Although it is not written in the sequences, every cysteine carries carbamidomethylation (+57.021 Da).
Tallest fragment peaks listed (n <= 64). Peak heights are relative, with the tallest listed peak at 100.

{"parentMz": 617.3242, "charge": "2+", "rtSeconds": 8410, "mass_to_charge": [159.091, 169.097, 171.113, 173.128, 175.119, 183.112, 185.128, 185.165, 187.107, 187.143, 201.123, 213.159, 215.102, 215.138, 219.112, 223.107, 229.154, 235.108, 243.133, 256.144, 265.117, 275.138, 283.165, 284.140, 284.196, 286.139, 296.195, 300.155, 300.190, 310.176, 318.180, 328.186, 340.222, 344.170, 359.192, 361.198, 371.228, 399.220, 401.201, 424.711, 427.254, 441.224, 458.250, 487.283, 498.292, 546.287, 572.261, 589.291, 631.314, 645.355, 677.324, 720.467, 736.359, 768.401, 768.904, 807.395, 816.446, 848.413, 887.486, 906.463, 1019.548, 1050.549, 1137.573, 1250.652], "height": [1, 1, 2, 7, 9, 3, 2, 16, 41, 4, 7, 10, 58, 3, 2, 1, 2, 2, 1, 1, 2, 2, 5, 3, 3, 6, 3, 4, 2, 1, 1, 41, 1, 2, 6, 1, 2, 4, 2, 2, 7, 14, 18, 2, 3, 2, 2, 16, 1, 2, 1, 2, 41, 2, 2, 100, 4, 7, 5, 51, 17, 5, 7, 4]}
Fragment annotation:
175.119  y1 +R
361.198  y2 +W
458.250  y3 +P
589.291  y4 +M
736.359  y5 +F
807.395  y6 +A
906.463  y7 +V
1019.548  y8 +L
215.102  b2 +DV
328.186  b3 +L
427.254  b4 +V
498.292  b5 +A
645.355  b6 +F
344.170  y2-17
441.224  y3-17
572.261  y4-17
310.176  b3-18
187.107  a2
300.190  a3
171.113  internal VA
185.165  internal VL-28
213.159  internal VL
219.112  internal AF
256.144  internal PW-28
284.140  internal PW
284.196  internal LVA
318.180  internal VAF
159.091  imm(W)
Rank 1: DVLVAFMPWR
Confidence: almost certain
Modified residues: none | Elemental formula: C59H88N14O13S | Theoretical neutral mass: 1232.6376 Da | Mass error: -3.0 ppm | Explained intensity: 80% | Bond coverage: 8 of 9 | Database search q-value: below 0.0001 | From protein: DNA-directed RNA polymerase subunit beta (rpoB, O67762) | Organism: Aquifex aeolicus
Probable second peptide in the scan: VTLADVLSYASELKPDK (3+, m/z 617.00): b2 201.123, y3 359.192, y4 487.283, y7 816.446, y8 887.486, y9 1050.549, y10 1137.573

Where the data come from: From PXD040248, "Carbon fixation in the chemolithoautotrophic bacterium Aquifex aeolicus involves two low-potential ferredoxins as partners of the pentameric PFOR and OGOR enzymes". Derived from Aquifex aeolicus. Sample details: strain: VF5; material: cells; medium: SME mineral medium with thiosulfate under H2/CO2; time: late exponential phase; extract: total protein extract (5% SDS), S-Trap digestion. The digest was prepared with trypsin. Which instrument and fragmentation? Q Exactive and HCD.